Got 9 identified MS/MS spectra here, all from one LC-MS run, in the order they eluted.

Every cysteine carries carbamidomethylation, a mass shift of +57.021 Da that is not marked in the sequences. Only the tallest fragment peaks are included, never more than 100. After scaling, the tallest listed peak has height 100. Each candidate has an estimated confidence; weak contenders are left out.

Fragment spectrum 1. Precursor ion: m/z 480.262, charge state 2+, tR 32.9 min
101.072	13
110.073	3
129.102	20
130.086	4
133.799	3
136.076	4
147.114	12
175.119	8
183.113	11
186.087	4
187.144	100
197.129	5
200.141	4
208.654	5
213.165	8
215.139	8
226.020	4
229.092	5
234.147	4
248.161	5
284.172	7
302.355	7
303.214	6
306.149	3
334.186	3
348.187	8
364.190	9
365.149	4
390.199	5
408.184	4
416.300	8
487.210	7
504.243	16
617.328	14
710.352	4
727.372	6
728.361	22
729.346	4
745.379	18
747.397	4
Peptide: TIQINNEK (almost certain)
Calculated mass: 958.5084 Da
Stretches of unproven order: T1-I2, N6-E7
Matched peaks:
101.072: imm. Q
129.102: y1-H2O
130.086: y1-NH3
147.114: y1
187.144: a2
197.129: b2-H2O
215.139: b2
229.092: internal-NN
364.190: y6-H2O++
390.199: y3
487.210: y4-NH3
504.243: y4
617.328: y5
727.372: y6-H2O
728.361: y6-NH3
745.379: y6

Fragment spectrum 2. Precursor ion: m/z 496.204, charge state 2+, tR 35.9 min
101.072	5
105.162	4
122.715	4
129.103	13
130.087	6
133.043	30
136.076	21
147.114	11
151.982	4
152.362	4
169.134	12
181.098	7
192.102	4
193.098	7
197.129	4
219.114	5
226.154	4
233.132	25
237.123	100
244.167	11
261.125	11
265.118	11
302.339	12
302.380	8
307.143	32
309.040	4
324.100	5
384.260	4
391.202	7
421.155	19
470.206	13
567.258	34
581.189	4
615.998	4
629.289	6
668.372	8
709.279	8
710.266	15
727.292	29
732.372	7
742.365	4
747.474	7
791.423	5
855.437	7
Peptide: TYCPYCK (almost certain)
Calculated mass: 990.3939 Da
Stretches of unproven order: T1-Y2
Matched peaks:
129.103: y1-H2O
130.087: y1-NH3
133.043: imm. C(cam)
136.076: imm. Y
147.114: y1
237.123: a2
261.125: internal-PY
265.118: b2
307.143: y2
324.100: internal-YC
421.155: internal-YCP
470.206: y3
567.258: y4
710.266: y5-NH3
727.292: y5

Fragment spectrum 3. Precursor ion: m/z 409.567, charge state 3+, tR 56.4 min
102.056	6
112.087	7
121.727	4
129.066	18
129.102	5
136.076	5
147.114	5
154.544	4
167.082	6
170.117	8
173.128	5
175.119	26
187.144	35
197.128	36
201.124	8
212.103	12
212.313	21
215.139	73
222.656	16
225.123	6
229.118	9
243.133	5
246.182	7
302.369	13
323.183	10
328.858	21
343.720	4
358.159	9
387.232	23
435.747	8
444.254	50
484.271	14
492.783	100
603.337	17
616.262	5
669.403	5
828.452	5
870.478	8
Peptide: EIPNSLEIRR (almost certain)
Calculated mass: 1225.6779 Da
Stretches of unproven order: E1-I2, L6-E7, I8-R9
Matched peaks:
102.056: a1
112.087: imm. R-NH3
173.128: internal-SL-CO
175.119: y1
201.124: internal-SL
212.103: internal-PN
215.139: a2
222.656: y3++
225.123: b2-H2O
243.133: b2
328.858: y8+++
343.720: y5++
387.232: y6++
435.747: y7-NH3++
444.254: y7++
484.271: y8-NH3++
492.783: y8++
669.403: y5-NH3
870.478: y7-NH3

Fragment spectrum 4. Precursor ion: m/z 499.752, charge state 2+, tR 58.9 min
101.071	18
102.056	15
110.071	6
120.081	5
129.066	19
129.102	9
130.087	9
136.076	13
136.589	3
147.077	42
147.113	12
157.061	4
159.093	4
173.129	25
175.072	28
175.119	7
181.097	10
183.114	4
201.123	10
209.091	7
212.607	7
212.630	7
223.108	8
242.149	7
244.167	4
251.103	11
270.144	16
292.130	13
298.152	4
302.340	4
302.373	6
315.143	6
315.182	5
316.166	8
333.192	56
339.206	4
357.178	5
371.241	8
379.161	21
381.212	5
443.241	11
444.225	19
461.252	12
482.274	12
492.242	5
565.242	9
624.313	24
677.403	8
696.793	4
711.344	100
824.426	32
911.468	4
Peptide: SSISYQWK (almost certain)
Calculated mass: 997.4869 Da
Stretches of unproven order: none
Matched peaks:
101.071: imm. Q
129.102: y1-H2O
130.087: y1-NH3
136.076: imm. Y
147.077: a2
147.113: y1
157.061: b2-H2O
159.093: imm. W
173.129: internal-SI-CO
175.072: b2
183.114: internal-SI-H2O
201.123: internal-SI
223.108: internal-SY-CO
251.103: internal-SY
270.144: b3-H2O
292.130: internal-YQ
315.143: internal-QW
315.182: y2-H2O
316.166: y2-NH3
333.192: y2
357.178: b4-H2O
379.161: internal-SYQ
443.241: y3-H2O
444.225: y3-NH3
461.252: y3
565.242: internal-SYQW
624.313: y4
711.344: y5
824.426: y6
911.468: y7

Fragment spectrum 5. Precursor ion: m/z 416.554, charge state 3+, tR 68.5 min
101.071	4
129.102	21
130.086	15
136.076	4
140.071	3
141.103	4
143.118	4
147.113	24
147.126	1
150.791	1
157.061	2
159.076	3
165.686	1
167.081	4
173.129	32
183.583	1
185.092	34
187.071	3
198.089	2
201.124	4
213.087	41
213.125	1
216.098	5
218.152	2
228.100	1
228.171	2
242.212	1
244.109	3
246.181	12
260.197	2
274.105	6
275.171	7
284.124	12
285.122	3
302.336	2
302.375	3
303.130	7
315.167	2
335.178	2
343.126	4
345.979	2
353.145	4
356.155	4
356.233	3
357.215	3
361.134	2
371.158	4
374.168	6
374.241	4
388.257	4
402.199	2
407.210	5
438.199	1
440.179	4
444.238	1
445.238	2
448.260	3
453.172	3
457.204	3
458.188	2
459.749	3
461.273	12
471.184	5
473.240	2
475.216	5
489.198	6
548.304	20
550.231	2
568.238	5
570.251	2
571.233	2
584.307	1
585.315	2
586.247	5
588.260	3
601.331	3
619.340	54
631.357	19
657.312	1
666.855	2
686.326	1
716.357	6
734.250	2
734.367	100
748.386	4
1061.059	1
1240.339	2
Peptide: ETVGLYHLGMK (almost certain)
Calculated mass: 1246.6380 Da
Stretches of unproven order: E1-V3, G4-L5, G9-M10
Matched peaks:
129.102: y1-H2O
130.086: y1-NH3
136.076: imm. Y
147.113: y1
213.087: b2-H2O
335.178: y3
448.260: y4
459.749: y8++
585.315: y5
748.386: y6

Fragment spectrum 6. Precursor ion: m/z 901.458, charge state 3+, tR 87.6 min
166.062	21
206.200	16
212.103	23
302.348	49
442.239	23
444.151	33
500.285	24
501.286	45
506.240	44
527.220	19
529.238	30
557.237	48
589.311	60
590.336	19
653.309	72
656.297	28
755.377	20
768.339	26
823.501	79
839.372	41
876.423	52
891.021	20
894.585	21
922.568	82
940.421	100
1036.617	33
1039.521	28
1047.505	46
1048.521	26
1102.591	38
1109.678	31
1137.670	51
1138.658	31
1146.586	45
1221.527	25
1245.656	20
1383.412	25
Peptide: RPIELTLVNTPNSNNVTADFPSM[Oxidation]R (highly likely)
Calculated mass: 2701.3494 Da
Stretches of unproven order: R1-L5, T6-L7, P11-V16, P21-R24
Matched peaks:
212.103: internal-PN
442.239: y4-CH4SO
506.240: y4
527.220: internal-PNSNN
589.311: y5-CH4SO
653.309: y5
768.339: y6
823.501: b7
839.372: y7
876.423: y8-CH4SO
894.585: a8
922.568: b8
940.421: y8
1036.617: b9
1047.505: y19++
1137.670: b10

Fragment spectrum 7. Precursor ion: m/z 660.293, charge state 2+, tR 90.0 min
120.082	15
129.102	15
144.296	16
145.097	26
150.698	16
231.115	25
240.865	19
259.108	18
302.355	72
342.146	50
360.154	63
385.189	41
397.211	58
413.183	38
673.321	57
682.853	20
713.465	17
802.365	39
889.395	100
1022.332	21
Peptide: [Gln->pyro-Glu]-QFTASEFESYK (almost certain)
Calculated mass: 1318.5717 Da
Stretches of unproven order: Q1-F2, F7-E8, S9-K11
Matched peaks:
120.082: imm. F
129.102: y1-H2O
231.115: a2
259.108: b2
342.146: b3-H2O
360.154: b3
397.211: y3
413.183: b4-H2O
673.321: y5
802.365: y6
889.395: y7

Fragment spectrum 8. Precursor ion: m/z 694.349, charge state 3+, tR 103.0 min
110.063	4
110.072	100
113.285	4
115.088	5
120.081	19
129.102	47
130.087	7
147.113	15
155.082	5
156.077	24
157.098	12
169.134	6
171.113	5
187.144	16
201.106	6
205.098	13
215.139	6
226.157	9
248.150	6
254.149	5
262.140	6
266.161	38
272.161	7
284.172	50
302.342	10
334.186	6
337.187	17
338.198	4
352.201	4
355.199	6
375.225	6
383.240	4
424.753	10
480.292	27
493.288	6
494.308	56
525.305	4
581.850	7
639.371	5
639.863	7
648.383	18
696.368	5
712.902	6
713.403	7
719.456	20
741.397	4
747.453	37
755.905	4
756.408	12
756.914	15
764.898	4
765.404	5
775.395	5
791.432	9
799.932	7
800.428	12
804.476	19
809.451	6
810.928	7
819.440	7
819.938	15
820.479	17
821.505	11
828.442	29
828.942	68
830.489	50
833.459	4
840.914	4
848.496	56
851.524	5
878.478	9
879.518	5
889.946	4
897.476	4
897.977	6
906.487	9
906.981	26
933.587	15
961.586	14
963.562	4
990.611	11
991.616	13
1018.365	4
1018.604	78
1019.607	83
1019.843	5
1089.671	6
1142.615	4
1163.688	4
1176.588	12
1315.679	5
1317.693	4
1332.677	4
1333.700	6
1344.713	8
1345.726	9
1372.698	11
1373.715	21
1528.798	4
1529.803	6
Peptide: FGVPMGYGGPHAAFFAVIDK (highly likely)
Calculated mass: 2080.0241 Da
Stretches of unproven order: F1-G2, V3-P4, G6-V17
Matched peaks:
110.072: imm. H
120.081: imm. F
129.102: y1-H2O
130.087: y1-NH3
147.113: y1
205.098: b2
262.140: y2
375.225: y3
775.395: y15++
840.914: y16++

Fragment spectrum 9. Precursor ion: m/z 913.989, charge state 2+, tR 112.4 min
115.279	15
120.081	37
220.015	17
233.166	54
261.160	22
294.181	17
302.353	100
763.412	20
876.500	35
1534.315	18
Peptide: FLSFDDLLLNLNQFK (highly likely)
Calculated mass: 1825.9614 Da
Stretches of unproven order: F1-L2, S3-L8, N10-Q13, F14-K15
Matched peaks:
120.081: imm. F
233.166: a2
261.160: b2
294.181: y2
763.412: y6
876.500: y7

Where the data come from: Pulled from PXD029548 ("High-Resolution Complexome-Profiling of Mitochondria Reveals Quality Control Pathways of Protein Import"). Organism: Saccharomyces cerevisiae. Complexome profiling of yeast mitochondria: digitonin-solubilised mitochondrial protein assemblies were separated by blue native gel electrophoresis, the gel lane was cryo-sliced into 0.3 mm slices and each slice was analysed by quantitative LC-MS to build abundance-mass profiles for the mitochondrial proteome. The profiles were used to find assemblies and quality-control factors at the protein import gate. Experimental condition: material: isolated mitochondria; extract: digitonin-solubilised protein complexes, blue native gel slice; fraction: gel slice 113. The sample was digested using trypsin. Measurements were performed with Orbitrap Exploris 480 as the instrument.